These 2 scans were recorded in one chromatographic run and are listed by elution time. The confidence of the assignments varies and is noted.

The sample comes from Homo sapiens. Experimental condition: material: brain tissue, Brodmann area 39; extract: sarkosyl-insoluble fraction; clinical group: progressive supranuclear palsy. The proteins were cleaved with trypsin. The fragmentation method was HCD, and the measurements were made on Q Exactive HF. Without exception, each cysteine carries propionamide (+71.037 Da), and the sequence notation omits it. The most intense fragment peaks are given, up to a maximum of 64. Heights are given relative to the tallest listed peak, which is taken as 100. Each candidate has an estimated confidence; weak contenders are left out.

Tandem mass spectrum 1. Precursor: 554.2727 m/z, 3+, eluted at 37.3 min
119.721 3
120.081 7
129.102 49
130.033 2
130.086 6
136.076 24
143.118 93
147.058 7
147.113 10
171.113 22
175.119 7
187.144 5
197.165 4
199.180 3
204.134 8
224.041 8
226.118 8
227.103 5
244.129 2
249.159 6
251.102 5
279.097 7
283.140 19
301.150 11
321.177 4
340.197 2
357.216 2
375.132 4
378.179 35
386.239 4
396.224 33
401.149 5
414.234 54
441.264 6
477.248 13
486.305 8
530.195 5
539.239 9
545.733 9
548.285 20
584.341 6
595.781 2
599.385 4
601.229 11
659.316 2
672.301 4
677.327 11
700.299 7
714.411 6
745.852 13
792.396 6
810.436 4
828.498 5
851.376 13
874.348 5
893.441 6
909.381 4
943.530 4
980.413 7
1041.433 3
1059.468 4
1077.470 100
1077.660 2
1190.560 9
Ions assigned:
y1: 147.11
y2: 204.13
y3: 378.18
y4: 477.25
y5: 548.29
y6: 677.33
y7: 851.38
y8: 980.41
y9: 1077.47
y9++: 539.24
y10: 1190.56
y10++: 595.78
y13++: 745.85
b2: 171.11
b6: 584.34
b8: 810.44
y1-H2O: 129.10
y1-NH3: 130.09
y6-H2O: 659.32
y9-H2O: 1059.47
a2: 143.12
internal-PE: 227.10
internal-DK: 244.13
internal-GDK: 301.15
internal-DKL: 357.22
internal-CEA: 375.13
internal-PEC: 401.15
internal-GDKL: 414.23
internal-PECE: 530.20
internal-PECEA: 601.23
internal-PECEAV: 700.30
Candidate: AVGDKLPECEAVCGK
Confidence in the match: secure, 99%
Explained intensity: 70%

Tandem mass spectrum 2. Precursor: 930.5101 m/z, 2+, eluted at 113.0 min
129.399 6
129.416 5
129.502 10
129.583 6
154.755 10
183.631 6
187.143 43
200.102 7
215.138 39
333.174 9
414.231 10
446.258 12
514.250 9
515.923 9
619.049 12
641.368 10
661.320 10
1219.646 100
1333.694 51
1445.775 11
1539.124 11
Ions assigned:
y3: 333.17
y4: 446.26
y11: 1219.65
y12: 1333.69
b2: 215.14
b4: 414.23
b6: 641.37
a2: 187.14
internal-AQ: 200.10
internal-PESSL: 514.25
internal-PESSLF: 661.32
Candidate: TLAQLNPESSLFIIAS(+27.99)K
Confidence in the match: uncertain, 40%
Runners-up: anything else, uncertain, 60%